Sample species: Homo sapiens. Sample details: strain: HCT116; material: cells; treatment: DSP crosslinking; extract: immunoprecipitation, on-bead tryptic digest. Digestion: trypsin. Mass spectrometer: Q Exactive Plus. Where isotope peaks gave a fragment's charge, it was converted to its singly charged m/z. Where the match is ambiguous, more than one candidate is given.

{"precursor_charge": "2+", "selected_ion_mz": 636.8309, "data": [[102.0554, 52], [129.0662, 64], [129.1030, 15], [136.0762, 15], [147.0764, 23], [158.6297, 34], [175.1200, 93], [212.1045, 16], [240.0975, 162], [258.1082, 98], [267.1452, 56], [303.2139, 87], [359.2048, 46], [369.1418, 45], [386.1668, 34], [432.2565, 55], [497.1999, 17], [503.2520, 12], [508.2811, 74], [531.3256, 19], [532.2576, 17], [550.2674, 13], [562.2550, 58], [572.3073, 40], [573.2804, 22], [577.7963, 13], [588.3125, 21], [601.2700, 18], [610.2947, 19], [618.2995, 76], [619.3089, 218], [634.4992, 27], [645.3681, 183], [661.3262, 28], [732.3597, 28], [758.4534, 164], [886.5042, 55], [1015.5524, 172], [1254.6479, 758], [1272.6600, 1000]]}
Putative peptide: EQEQLNVEKR, probability 99%
Modifications: none
Molecular formula: C52H89N17O20
Theoretical neutral mass: 1271.6470 Da
Precursor mass error: +0.2 ppm
Bond coverage: 9 of 9
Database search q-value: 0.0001
Protein match: Thyroid receptor-interacting protein 11 (TRIP11, Q15643)
Organism: Homo sapiens
Residues the ladder does not order: none
Fragment ions:
175.1200  y1
303.2139  y2
432.2565  y3
531.3256  y4
645.3681  y5
758.4534  y6
886.5042  y7
1015.5524  y8
508.2811  y8++
572.3073  y9++
258.1082  b2
240.0975  b2-H2O
369.1418  b3-H2O
497.1999  b4-H2O
102.0554  a1
1272.6600  precursor
386.1668  internal-QEQ